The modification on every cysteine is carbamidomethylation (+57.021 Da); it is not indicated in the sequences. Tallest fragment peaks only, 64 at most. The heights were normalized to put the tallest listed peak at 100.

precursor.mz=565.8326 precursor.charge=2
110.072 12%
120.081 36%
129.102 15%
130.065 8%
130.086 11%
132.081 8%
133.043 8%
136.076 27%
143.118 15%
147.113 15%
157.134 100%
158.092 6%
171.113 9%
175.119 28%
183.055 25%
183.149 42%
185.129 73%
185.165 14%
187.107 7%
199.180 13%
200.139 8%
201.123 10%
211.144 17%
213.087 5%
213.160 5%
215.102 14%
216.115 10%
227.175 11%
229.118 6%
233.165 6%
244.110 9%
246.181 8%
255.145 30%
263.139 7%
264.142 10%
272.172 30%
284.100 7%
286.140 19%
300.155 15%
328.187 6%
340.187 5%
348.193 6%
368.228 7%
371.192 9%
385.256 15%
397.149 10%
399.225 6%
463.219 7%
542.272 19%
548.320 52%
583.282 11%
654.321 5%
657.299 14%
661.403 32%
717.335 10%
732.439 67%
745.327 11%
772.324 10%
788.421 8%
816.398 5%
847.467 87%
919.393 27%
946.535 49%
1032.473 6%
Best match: ALVDALYLPR, 99%
PTMs: none
Formula: C53H87N13O14
Precursor error: +1.0 ppm
Share of listed intensity explained: 64%
Backbone bonds with an ion: 8 of 9
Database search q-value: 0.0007
Order not shown by the fragments: A1-L2
Interpreted peaks:
110.072 12% "?"
120.081 36% "?"
129.102 15% "?"
130.065 8% "?"
130.086 11% "?"
132.081 8% "?"
133.043 8% "?"
136.076 27% "Y immonium"
143.118 15% "?"
147.113 15% "?"
157.134 100% "a2"
158.092 6% "y1-17"
171.113 9% "?"
175.119 28% "y1"
183.055 25% "?"
183.149 42% "internal LP-28"
185.129 73% "b2"
185.165 14% "internal LV-28"
187.107 7% "internal VD-28"
199.180 13% "?"
200.139 8% "?"
201.123 10% "?"
211.144 17% "internal LP"
213.087 5% "?"
213.160 5% "internal LV"
215.102 14% "internal VD"
216.115 10% "?"
227.175 11% "?"
229.118 6% "?"
233.165 6% "?"
244.110 9% "?"
246.181 8% "?"
255.145 30% "y2-17"
263.139 7% "?"
264.142 10% "?"
272.172 30% "y2"
284.100 7% "?"
286.140 19% "internal VDA"
300.155 15% "internal DAL"
328.187 6% "internal LVD"
340.187 5% "?"
348.193 6% "internal ALY"
368.228 7% "y3-17"
371.192 9% "?"
385.256 15% "y3"
397.149 10% "?"
399.225 6% "b4"
463.219 7% "internal DALY"
542.272 19% "?"
548.320 52% "y4"
583.282 11% "?"
654.321 5% "?"
657.299 14% "?"
661.403 32% "y5"
717.335 10% "?"
732.439 67% "y6"
745.327 11% "?"
772.324 10% "?"
788.421 8% "?"
816.398 5% "?"
847.467 87% "y7"
919.393 27% "?"
946.535 49% "y8"
1032.473 6% "?"

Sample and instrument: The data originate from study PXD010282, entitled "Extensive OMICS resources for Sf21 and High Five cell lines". The study's record names Spodoptera frugiperda and Trichoplusia ni. Experimental condition: strain: Sf21; material: cells; extract: tryptic peptides, high pH reversed-phase prefractionated; method: MaxQuant Andromeda peak list, HCD FTMS. The digestion used trypsin. Peaks come from MaxQuant's processed lists, in which most multiply charged fragments are given as 1+.